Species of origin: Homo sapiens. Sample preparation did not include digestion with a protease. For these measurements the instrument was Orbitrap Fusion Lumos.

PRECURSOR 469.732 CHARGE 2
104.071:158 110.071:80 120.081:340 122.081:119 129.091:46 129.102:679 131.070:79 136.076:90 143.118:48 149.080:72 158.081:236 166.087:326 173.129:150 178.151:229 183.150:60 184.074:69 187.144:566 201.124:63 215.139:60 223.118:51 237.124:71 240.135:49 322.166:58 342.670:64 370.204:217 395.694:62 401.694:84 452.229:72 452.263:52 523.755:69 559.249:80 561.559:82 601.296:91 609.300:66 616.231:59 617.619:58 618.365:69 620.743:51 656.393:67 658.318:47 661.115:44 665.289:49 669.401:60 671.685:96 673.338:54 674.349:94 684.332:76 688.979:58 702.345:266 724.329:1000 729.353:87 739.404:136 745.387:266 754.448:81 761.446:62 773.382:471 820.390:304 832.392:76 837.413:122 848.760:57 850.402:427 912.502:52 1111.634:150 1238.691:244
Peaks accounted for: 166.087 (y(1)), 237.124 (y(2)), 609.300 (y(5)), 724.329 (y(6)), 837.413 (y(7)), 215.139 (b(2)), 601.296 (b(5)), 702.345 (b(6)), 773.382 (b(7)), 820.390 (y(7)-NH3), 684.332 (b(6)-H2O), 342.670 (b(6)-H2O^2+), 187.144 (a(2)), 674.349 (a(6)), 745.387 (a(7)), 120.081 (F immonium)
Peptide: TIDRDTAF
P(correct): 0.99
Also possible: none
Molecular formula: C40H63N11O15 | Share of listed intensity explained: 45% | From protein: HEAT repeat-containing protein 1 (HEATR1, Q9H583) | Location: 38-45 | Protein's organism: Homo sapiens | Order not shown by the fragments: R4-D5